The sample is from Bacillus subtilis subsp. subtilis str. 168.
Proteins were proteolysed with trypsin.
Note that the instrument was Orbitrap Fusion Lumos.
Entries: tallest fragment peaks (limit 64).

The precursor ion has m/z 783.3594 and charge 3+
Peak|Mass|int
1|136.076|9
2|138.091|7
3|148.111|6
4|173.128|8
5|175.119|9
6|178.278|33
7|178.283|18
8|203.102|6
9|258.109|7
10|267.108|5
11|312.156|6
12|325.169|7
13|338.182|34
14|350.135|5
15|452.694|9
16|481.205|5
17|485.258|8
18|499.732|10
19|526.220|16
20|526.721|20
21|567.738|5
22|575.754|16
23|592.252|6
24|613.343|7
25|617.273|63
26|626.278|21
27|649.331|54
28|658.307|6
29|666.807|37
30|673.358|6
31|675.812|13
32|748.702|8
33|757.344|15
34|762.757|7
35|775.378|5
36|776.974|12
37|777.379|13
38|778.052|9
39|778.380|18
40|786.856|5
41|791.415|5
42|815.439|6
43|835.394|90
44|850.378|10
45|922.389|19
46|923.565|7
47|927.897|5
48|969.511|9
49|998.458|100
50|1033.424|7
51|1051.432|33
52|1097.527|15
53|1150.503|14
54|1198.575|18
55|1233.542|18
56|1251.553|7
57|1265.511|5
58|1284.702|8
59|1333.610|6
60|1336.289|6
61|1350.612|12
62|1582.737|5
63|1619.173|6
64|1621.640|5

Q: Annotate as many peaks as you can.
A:
y1: 175.12
y2: 338.18
y5: 649.33
y5²⁺: 325.17
y6: 778.38
y7: 835.39
y8: 998.46
y8²⁺: 499.73
y9: 1097.53
y10: 1198.58
b2: 267.11
b4: 481.21
b8: 922.39
b9: 1051.43
b9²⁺: 526.22
b10: 1150.50
b10²⁺: 575.75
b11: 1251.55
b11²⁺: 626.28
b12: 1350.61
b12²⁺: 675.81
b13²⁺: 757.34
b15²⁺: 850.38
b8-H2O²⁺: 452.69
b9-H2O: 1033.42
b11-H2O: 1233.54
b11-H2O²⁺: 617.27
b12-H2O²⁺: 666.81
int(QE): 258.11
int(VDP): 312.16
int(YGE): 350.14
immonium Y: 136.08
b9²⁺+i: 526.72

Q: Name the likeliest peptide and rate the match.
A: EHVDPDTQEVTVYGEPVDYR [0.99]

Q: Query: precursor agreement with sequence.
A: The theoretical value, m/z 783.3608, yields a relative error of -1.7 ppm.